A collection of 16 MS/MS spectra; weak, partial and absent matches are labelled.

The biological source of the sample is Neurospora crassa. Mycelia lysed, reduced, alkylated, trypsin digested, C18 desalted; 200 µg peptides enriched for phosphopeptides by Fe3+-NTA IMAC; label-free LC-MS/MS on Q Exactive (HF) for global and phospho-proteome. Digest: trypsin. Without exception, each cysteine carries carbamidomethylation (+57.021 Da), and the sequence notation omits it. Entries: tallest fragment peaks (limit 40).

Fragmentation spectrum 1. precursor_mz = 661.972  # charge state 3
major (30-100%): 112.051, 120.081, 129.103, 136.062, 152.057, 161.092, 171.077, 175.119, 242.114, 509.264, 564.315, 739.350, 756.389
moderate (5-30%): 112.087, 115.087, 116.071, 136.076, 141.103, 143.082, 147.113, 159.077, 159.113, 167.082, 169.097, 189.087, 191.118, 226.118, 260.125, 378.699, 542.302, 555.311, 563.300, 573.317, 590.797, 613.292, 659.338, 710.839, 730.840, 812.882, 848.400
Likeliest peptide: TSFGLGSTT[+79.9663]PAGAPPAADASK, probability 40% / TSFGLGST[+79.9663]TPAGAPPAADASK, probability 10% / TSFGLGS[+79.9663]TTPAGAPPAADASK, probability 5%
The site of the modification is ambiguous.
Observed mass: 1982.894 Da
Ions assigned (first sequence): F immonium 120.081, y1-H2O 129.103, y1 147.113, a2 161.092, b2-H2O 171.077, b2 189.087, int. PAG 226.118, y8++ 378.699, y7 659.338, y8 756.389

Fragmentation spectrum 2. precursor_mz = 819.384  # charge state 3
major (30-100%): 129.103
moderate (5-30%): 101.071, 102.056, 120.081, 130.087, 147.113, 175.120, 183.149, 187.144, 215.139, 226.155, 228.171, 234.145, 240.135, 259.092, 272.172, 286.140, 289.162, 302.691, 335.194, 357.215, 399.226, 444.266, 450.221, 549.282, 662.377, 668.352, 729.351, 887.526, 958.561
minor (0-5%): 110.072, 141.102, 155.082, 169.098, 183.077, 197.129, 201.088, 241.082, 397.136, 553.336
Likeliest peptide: VKEITS[+79.9663]EDEEEEAPKLVDTSK, probability 50% / VKEIT[+79.9663]SEDEEEEAPKLVDTSK, probability 45%
The site of the modification is ambiguous.
Observed mass: 2455.130 Da
Ions assigned (first sequence): E immonium 102.056, y1-H2O 129.103, y1-NH3 130.087, y1 147.113, b2 228.171, y2 234.145, y3 335.194, b3 357.215, y8++ 444.266, y4 450.221, y5 549.282, b5-H2O 553.336, y6 662.377, y13-NH3++ 729.351, y8 887.526, y9 958.561

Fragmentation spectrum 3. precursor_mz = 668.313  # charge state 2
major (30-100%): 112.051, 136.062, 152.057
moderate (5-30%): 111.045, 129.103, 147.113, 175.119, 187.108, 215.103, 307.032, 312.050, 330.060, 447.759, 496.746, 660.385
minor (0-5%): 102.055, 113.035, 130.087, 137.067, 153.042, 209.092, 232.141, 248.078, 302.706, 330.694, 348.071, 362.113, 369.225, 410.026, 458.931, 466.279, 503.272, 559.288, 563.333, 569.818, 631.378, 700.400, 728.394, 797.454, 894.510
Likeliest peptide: DVEPPS[+79.9663]PTASKK, probability 98%
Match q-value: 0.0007 | Observed mass: 1334.611 Da
Ions assigned: E immonium 102.055, y1-H2O 129.103, y1-NH3 130.087, y1 147.113, a2 187.108, b2 215.103, y9-H3PO4++ 447.759, y9++ 496.746, y6 631.378, y7-H3PO4 700.400, y8-H3PO4 797.454, y9-H3PO4 894.510

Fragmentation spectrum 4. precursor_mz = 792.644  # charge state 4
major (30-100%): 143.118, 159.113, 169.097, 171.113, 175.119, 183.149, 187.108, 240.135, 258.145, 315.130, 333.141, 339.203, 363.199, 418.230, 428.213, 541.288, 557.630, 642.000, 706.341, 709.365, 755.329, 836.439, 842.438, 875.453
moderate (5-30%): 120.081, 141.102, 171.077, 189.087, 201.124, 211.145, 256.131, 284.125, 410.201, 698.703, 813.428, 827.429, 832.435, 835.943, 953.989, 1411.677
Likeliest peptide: STSGLVSSGTVGLPSS[+79.9663]PRPGANRFPSLDSTR, probability 30% / STSGLVS[+79.9663]SGTVGLPSSPRPGANRFPSLDSTR, probability 10% / STSGLVSS[+79.9663]GTVGLPSSPRPGANRFPSLDSTR, probability 5% / STSGLVSSGTVGLPS[+79.9663]SPRPGANRFPSLDSTR, probability 5%
The site of the modification is ambiguous.
Observed mass: 3166.547 Da
Ions assigned (first sequence): F immonium 120.081, b2-H2O 171.077, y1 175.119, b2 189.087, int. SGL-H2O 240.135, int. SGL 258.145, b4-H2O 315.130, b4 333.141, y3 363.199, b5-H2O 428.213, y15+++ 557.630, y13++ 709.365, y15-NH3++ 827.429, y15++ 835.943, y15++ iso1 836.439, b19-H3PO4++ 875.453

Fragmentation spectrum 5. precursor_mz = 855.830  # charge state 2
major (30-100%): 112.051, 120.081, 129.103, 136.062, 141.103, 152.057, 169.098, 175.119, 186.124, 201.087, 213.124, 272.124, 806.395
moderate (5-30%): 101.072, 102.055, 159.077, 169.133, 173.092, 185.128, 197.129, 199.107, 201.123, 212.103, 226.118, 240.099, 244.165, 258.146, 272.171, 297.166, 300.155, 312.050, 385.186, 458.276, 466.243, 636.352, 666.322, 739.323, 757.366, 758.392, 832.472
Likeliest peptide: APFS[+79.9663]ANM[+15.9949]DDAEYQR, probability 90%
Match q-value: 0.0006 | Observed mass: 1709.645 Da
Ions assigned: Q immonium 101.072, E immonium 102.055, F immonium 120.081, a2 141.103, b2 169.098, y1 175.119, b4-H3PO4 385.186, y3 466.243, y5 666.322

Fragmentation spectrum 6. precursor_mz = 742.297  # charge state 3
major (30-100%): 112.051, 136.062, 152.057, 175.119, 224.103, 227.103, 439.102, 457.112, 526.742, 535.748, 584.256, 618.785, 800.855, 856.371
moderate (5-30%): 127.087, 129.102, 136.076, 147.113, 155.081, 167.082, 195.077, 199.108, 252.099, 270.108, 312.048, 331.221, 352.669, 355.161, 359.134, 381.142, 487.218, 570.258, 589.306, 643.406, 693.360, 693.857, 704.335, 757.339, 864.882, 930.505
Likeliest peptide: DGPEQSNYPS[+79.9663]PPGDDEERR, probability 99%
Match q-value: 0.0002 | Observed mass: 2223.869 Da
Ions assigned: int. GP-CO 127.087, Y immonium 136.076, int. GP 155.081, y1 175.119, int. PE-CO 199.108, int. PE 227.103, b3-H2O 252.099, b3 270.108, y2 331.221, y5++ 352.669, int. PEQ 355.161, b4-H2O 381.142, y8++ 487.218, y9-H2O++ 526.742, y9++ 535.748, y10-H3PO4++ 570.258, y4 589.306, y11-H3PO4++ 618.785, y5 704.335, y13-H3PO4++ 757.339, y14-H3PO4++ 800.855, y15-H3PO4++ 864.882

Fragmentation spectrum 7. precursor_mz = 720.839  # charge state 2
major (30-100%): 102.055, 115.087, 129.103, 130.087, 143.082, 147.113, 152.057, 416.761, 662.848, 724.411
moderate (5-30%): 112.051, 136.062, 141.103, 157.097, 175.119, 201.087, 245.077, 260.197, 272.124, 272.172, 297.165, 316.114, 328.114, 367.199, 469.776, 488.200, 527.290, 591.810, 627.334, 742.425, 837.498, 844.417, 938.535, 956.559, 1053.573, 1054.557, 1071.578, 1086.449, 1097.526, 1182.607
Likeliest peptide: AAEDTISRPS[+79.9663]SVK, probability 75% / AAEDTISRPSS[+79.9663]VK, probability 15% / AAEDTIS[+79.9663]RPSSVK, probability 5%
The site of the modification is ambiguous.
Observed mass: 1439.663 Da
Ions assigned (first sequence): E immonium 102.055, a2 115.087, y1-H2O 129.103, y1-NH3 130.087, b2 143.082, y1 147.113, b3 272.124, int. AED 316.114, b5 488.200, y7-H3PO4 742.425, b8 844.417, y9-H3PO4 956.559, y10-H3PO4 1071.578, b11-H3PO4 1097.526

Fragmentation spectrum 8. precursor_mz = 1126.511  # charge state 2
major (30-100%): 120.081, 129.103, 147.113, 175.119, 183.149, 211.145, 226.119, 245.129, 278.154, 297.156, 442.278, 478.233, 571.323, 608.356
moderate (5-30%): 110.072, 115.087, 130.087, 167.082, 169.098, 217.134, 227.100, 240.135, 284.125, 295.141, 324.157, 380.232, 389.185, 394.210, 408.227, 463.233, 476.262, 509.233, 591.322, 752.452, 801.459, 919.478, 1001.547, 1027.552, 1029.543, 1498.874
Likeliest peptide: S[+79.9663]CSPNNRTDIPEPIIAEMK, probability 85% / SCS[+79.9663]PNNRTDIPEPIIAEMK, probability 5%
The site of the modification is ambiguous.
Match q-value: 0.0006 | Observed mass: 2251.007 Da
Ions assigned (first sequence): y1-H2O 129.103, y1-NH3 130.087, y1 147.113, y2 278.154, y3-H2O 389.185, y4 478.233, y5 591.322, y7 801.459, y16++ 919.478, y9 1027.552

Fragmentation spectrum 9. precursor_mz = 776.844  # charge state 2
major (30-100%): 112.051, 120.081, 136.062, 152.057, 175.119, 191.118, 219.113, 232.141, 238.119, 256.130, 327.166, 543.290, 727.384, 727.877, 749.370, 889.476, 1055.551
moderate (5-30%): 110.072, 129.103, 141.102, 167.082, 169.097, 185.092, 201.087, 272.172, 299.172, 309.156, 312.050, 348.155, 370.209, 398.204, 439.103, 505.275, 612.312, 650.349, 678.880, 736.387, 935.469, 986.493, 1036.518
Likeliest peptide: FAEATSVHS[+79.9663]PVDGR, probability 99%
Observed mass: 1551.673 Da
Ions assigned: H immonium 110.072, F immonium 120.081, y1 175.119, a2 191.118, b2 219.113, y2 232.141, b3 348.155, y5 543.290, y6-H3PO4 612.312, y7-H3PO4 749.370, y9-H3PO4 935.469, y10-H3PO4 1036.518

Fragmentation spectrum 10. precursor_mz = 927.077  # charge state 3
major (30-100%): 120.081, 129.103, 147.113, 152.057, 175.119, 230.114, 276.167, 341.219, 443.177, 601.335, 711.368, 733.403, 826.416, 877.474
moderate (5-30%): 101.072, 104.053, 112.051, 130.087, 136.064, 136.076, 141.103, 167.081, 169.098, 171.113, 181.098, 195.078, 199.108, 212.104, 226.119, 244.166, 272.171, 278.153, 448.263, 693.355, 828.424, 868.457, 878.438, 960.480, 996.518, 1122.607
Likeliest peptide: LS[+79.9663]PTTTQPTEDMTNGEAVSYQGLMK, probability 40% / LSPTTTQPTEDMT[+79.9663]NGEAVSYQGLMK, probability 20% / LSPTTT[+79.9663]QPTEDMTNGEAVSYQGLMK, probability 15% / LSPTT[+79.9663]TQPTEDMTNGEAVSYQGLMK, probability 10%
The site of the modification is ambiguous.
Observed mass: 2778.209 Da
Ions assigned (first sequence): Q immonium 101.072, M immonium 104.053, y1-H2O 129.103, y1-NH3 130.087, Y immonium 136.076, y1 147.113, y2 278.153, int. PTED 443.177, y4 448.263, b7-H3PO4 711.368, y7 826.416, y9 996.518

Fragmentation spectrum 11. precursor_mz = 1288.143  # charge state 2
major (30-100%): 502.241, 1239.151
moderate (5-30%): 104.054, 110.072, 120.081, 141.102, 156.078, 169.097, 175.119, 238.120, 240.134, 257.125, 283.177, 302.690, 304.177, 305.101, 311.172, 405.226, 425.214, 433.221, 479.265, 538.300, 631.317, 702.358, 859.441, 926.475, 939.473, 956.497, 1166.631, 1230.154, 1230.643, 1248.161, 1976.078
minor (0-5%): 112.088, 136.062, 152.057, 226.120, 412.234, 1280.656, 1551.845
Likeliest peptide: RFES[+79.9663]PVVETAVNPLPPPSANAFR, probability 90%
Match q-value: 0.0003 | Observed mass: 2574.271 Da
Ions assigned: R-NH3 immonium 112.088, F immonium 120.081, y1 175.119, int. ANA 257.125, b2 304.177, int. VNP 311.172, a3 405.226, b3 433.221, b4-H3PO4 502.241, y8 859.441, b8-H3PO4 926.475, y9-NH3 939.473, y9 956.497, y11 1166.631, p-H3PO4++ 1239.151, y15 1551.845, y19 1976.078

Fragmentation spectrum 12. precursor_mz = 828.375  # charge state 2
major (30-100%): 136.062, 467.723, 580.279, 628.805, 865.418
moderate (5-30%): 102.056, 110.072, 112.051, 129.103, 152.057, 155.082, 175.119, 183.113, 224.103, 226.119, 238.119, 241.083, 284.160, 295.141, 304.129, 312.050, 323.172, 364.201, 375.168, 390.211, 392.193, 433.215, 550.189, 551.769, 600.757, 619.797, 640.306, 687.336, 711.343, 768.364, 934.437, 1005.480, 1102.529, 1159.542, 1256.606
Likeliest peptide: ISTPGPAS[+79.9663]PGASYSAGR, probability 99%
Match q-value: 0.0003 | Observed mass: 1654.735 Da
Ions assigned: int. PG 155.082, y1 175.119, b2-H2O 183.113, int. GPA 226.119, b3-H2O 284.160, int. PGPA 323.172, y4 390.211, y9++ 433.215, y10-H3PO4++ 467.723, y12-H3PO4++ 551.769, y13-H3PO4++ 580.279, y12++ 600.757, y14-H3PO4++ 628.805, y6 640.306, y7 711.343, y8 768.364, y9 865.418, y10-H3PO4 934.437, y12-H3PO4 1102.529, y13-H3PO4 1159.542, y14-H3PO4 1256.606

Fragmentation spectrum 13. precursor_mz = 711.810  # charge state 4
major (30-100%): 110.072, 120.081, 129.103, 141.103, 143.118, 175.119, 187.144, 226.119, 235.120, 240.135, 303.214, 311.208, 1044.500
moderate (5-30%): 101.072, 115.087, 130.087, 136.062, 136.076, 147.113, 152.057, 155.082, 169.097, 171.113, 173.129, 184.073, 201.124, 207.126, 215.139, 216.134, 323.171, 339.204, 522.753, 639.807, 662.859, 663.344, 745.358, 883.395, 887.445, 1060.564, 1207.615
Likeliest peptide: GLS[+79.9663]VFSKQS[+79.9663]EDEVPHPGVEDEDKR, probability 45% / GLS[+79.9663]VFS[+79.9663]KQSEDEVPHPGVEDEDKR, probability 30% / GLSVFS[+79.9663]KQS[+79.9663]EDEVPHPGVEDEDKR, probability 15%
The site of the modification is ambiguous.
Observed mass: 2843.211 Da
Ions assigned (first sequence): Q immonium 101.072, H immonium 110.072, F immonium 120.081, a2 143.118, int. PG 155.082, b2 171.113, y1 175.119, int. PH-CO 207.126, int. SK 216.134, int. PH 235.120, b3-H3PO4 240.135, y2 303.214, b4-H3PO4 339.204, y9++ 522.753, y11++ 639.807, y9 1044.500

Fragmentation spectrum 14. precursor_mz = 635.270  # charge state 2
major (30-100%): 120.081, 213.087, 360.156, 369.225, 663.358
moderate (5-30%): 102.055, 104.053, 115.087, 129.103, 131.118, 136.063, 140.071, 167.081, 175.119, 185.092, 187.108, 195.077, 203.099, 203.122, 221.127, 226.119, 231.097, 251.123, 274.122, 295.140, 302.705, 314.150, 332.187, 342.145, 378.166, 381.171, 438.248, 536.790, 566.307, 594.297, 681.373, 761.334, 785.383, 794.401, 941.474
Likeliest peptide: ETFMPQS[+79.9663]PPR, probability 99%
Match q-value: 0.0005 | Observed mass: 1268.525 Da
Ions assigned: a1 102.055, M immonium 104.053, F immonium 120.081, y1 175.119, b2-H2O 213.087, int. PQ 226.119, b2 231.097, b3-H2O 360.156, y3 369.225, b3 378.166, y6++ 381.171, y4-H3PO4 438.248, y5-H3PO4 566.307, y6-H3PO4 663.358, y6 761.334, y7-H3PO4 794.401, y8-H3PO4 941.474

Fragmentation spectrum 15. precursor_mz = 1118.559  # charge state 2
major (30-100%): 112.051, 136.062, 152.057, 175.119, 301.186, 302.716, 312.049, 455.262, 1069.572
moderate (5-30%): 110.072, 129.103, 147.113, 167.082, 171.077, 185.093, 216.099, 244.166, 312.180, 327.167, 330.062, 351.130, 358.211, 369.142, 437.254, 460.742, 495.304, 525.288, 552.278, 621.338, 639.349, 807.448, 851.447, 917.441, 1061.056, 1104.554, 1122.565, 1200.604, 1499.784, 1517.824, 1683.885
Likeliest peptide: GRLPAPSQPVSQPTTPS[+79.9663]PGPGK, probability 60% / GRLPAPSQPVS[+79.9663]QPTTPSPGPGK, probability 10% / GRLPAPSQPVSQPTT[+79.9663]PSPGPGK, probability 10%
The site of the modification is ambiguous.
Observed mass: 2235.103 Da
Ions assigned (first sequence): y1-H2O 129.103, y1 147.113, y3 301.186, int. QPT 327.167, y4 358.211, y5 455.262, b5 495.304, y7-H3PO4 621.338, b8 807.448, p-H3PO4++ 1069.572, b17-H3PO4 1683.885

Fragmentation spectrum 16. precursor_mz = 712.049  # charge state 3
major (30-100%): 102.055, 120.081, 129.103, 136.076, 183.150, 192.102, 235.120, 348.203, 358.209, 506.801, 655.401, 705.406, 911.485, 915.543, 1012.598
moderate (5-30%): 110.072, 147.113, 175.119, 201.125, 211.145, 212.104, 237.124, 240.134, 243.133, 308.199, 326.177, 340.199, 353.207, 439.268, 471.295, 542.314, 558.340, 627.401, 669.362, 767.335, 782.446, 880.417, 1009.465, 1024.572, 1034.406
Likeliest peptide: KQS[+79.9663]ITELELPPIPHLPNK, probability 85% / KQSIT[+79.9663]ELELPPIPHLPNK, probability 15%
The site of the modification is ambiguous.
Observed mass: 2133.125 Da
Ions assigned (first sequence): E immonium 102.055, H immonium 110.072, b2-H2O++ 120.081, y1-H2O 129.103, y1 147.113, int. LP-CO 183.150, int. LP 211.145, int. PN 212.104, int. PH 235.120, b2-NH3 240.134, int. EL 243.133, int. LPP 308.199, y3-H2O 340.199, int. IPH 348.203, y6++ 353.207, y3 358.209, b4-H3PO4 439.268, y4 471.295, y9++ 506.801, int. PIPHL 558.340, b6-H3PO4 669.362, y6 705.406, b6 767.335, b7-H3PO4 782.446, b7 880.417, b8-H3PO4 911.485, y8 915.543, b8 1009.465, y9 1012.598, b9-H3PO4 1024.572